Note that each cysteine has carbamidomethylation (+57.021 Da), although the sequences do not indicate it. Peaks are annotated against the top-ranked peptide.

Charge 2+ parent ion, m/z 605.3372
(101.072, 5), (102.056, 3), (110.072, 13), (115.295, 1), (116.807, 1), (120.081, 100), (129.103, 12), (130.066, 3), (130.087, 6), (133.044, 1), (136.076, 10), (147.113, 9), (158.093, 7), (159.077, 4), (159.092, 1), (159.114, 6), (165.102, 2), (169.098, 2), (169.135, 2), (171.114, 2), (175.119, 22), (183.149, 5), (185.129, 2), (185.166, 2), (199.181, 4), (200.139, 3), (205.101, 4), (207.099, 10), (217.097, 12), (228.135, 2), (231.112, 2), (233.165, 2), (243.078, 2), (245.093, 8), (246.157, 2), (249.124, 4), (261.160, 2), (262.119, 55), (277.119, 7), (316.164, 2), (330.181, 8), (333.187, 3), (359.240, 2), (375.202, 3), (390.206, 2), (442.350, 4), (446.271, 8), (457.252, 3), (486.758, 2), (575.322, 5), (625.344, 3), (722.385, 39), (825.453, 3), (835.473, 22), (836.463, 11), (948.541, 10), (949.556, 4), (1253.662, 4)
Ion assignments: immonium E 102.056, immonium F 120.081, y_1-17 158.093, int. SA 159.077, y_1 175.119, int. NI-28 200.139, int. NI 228.135, int. IF-28 233.165, b_2-17 245.093, y_2 246.157, int. FE-28 249.124, int. IF 261.160, b_2 262.119, int. FE 277.119, y_3-17 316.164, y_3 333.187, b_3 375.202, int. IFE 390.206, y_4 446.271, y_5 575.322, y_6 722.385, y_7 835.473, y_8 948.541
Putative IDs:
#1 FNIIFELSAR | 0.99
PTMs: none
Mass error: +3.7 ppm
Intensity explained: 66%
Bonds covered: 8 of 9
Precursor neutral mass: 1208.660 Da

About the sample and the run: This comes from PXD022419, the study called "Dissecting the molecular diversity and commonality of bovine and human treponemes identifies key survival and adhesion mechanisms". Sample details: material: cell pellet. The peptides result from digestion with trypsin. Recorded on Q Exactive.